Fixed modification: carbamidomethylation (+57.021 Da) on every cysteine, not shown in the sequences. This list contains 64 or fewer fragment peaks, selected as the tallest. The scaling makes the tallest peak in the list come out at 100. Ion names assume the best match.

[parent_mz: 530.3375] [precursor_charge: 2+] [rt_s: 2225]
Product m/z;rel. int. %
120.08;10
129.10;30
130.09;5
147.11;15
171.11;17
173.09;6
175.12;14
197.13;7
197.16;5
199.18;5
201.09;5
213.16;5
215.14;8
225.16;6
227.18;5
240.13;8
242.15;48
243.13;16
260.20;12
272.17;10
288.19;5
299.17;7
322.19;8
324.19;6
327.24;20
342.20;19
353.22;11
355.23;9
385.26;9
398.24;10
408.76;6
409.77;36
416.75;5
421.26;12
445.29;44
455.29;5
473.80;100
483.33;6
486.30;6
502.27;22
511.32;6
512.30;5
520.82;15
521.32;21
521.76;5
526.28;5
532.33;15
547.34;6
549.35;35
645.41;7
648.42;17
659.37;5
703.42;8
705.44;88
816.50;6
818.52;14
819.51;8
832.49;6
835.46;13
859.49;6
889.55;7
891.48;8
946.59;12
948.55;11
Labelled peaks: F immonium = 120.08 | b2 = 171.11 | y1 = 175.12 | b3 = 242.15 | GALG internal = 299.17 | y2 = 322.19 | a4 = 327.24 | y6²⁺ = 353.22 | b4 = 355.23 | y7²⁺ = 409.77 | y3 = 421.26 | y8²⁺ = 445.29 | y9²⁺ = 473.80 | a6 = 483.33 | b6 = 511.32 | y4-NH3 = 532.33 | y4 = 549.35 | y5 = 648.42 | y6 = 705.44 | y7 = 818.52 | y9 = 946.59
Call: IGALGVKVFR
Probability: 99%
Modifications: none; Formula: C50H86N14O11; Precursor mass error: +0.4 ppm; Precursor neutral mass: 1058.660 Da; Residues the ladder does not order: none

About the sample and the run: Conditions of this sample: run type: standard. Fragmented by HCD. Sample: chemically synthesised peptides.